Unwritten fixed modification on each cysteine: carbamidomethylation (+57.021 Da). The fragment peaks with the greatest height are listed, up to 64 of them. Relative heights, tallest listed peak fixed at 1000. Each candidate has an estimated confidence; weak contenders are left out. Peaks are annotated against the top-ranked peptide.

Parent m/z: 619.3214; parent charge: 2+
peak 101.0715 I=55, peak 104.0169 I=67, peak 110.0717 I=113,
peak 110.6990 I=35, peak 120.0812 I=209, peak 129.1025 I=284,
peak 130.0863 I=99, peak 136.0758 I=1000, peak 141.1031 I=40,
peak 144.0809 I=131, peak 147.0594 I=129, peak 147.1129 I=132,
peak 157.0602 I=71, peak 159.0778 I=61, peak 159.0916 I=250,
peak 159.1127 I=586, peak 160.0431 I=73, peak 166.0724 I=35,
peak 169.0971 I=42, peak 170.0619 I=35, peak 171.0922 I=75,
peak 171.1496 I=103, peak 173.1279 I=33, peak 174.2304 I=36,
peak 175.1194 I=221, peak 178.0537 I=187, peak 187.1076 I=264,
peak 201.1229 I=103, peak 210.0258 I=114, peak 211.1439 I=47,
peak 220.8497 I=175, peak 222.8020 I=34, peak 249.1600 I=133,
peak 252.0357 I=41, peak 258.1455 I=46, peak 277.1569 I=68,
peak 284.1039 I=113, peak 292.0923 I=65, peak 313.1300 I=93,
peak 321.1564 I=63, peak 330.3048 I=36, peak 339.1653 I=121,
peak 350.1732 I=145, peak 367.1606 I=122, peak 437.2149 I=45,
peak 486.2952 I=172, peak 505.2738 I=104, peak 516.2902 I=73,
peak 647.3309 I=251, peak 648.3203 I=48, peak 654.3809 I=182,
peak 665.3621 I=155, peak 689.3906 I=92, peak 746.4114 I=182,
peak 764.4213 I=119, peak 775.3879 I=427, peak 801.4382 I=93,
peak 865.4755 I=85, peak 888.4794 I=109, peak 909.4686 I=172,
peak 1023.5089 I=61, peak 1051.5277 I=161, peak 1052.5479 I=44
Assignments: 175.1194 y1 | 516.2902 y4 | 647.3309 y5 | 775.3879 y6 | 888.4794 y7 | 1051.5277 y8 | 187.1076 b2 | 350.1732 b3 | 169.0971 b2-18 | 159.1127 a2 | 101.0715 Imm-Q | 136.0758 Imm-Y
Assignment: SVYLQMNNLR [firm, 99%]
Modified residues: none; Backbone bonds with an ion: 6 of 9; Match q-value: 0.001; Neutral mass: 1236.628 Da; Peptide ends: one end was not made by the enzyme; Residues whose order the peaks leave open: S1-V2, N7-L9

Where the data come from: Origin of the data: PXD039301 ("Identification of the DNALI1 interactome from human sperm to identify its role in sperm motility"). Material from Homo sapiens was analysed. The sample: material: sperm; treatment: anti-DNALI1 immunoprecipitation; extract: immunoprecipitate, in-gel digest. The peptides result from digestion with trypsin. The mass spectrometer used for acquisition was Orbitrap Fusion. Charge deconvolution was applied to those fragments whose charge was readable.